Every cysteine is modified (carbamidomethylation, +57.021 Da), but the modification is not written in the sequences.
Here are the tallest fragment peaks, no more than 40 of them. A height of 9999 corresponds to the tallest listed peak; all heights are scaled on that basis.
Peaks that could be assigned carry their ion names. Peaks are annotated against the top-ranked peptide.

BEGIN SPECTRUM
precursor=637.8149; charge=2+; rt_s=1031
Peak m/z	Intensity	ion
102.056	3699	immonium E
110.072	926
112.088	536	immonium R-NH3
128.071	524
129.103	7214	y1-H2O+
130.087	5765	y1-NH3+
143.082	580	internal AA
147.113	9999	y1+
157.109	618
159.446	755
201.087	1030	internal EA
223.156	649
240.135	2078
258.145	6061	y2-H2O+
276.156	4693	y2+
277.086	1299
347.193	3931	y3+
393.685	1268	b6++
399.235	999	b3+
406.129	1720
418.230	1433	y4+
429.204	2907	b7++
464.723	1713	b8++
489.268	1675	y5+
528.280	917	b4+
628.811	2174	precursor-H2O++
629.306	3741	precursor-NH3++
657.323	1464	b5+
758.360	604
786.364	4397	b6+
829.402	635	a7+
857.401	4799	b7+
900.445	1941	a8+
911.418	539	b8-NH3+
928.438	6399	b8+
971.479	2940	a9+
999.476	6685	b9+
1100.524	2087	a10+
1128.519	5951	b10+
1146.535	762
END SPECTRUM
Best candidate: RLEEEEAAAEK
Probability: 0.99
Other contenders: none
PTMs: none | Molecular formula: C52H87N15O22 | Error: +0.2 ppm | Share of listed intensity explained: 91% | Bond coverage: 8 of 10 | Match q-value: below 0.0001 | Source protein: 28S rRNA (uridine-N(3))-methyltransferase (SPOUT1, Q5T280) | Precursor neutral mass: 1273.615 Da

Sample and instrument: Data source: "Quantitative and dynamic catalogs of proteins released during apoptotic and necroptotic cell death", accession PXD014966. The analysed material came from Homo sapiens. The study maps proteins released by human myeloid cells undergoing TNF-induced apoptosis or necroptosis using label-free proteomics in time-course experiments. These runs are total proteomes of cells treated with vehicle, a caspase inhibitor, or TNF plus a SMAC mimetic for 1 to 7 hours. Experimental condition: time: 7 h; method: label-free. Digestion: trypsin. Fragmented using HCD.